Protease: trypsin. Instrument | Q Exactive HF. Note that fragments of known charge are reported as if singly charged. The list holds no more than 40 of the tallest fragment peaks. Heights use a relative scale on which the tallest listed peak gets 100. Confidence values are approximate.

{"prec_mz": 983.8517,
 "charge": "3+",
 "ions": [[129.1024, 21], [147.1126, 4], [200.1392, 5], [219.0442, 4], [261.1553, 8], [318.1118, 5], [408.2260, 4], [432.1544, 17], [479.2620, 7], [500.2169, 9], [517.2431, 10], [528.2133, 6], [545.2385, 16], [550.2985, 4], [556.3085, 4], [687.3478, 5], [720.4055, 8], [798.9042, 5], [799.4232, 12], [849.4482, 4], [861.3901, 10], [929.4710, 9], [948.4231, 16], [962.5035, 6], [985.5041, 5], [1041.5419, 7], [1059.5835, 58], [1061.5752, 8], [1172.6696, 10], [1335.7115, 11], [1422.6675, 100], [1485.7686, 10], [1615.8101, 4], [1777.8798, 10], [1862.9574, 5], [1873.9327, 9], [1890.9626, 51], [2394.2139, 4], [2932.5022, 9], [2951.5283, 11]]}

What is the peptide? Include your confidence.
* KAENLMLEKGENKEYLPIEGLAAFNK: high

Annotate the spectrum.
y1+ (147.1126) | y2+ (261.1553) | y3+ (408.2260) | y4+ (479.2620) | y5+ (550.2985) | y7+ (720.4055) | y8+ (849.4482) | y10+ (1059.5835) | y11+ (1172.6696) | y21+ (2394.2139) | b2+ (200.1392) | b5+ (556.3085) | b6+ (687.3478) | b8+ (929.4710) | b13+ (1485.7686) | b15+ (1777.8798) | b16+ (1890.9626) | y1-H2O+ (129.1024) | b14-H2O++ (798.9042) | b16-NH3+ (1873.9327) | b17-H2O++ (985.5041) | a16+ (1862.9574)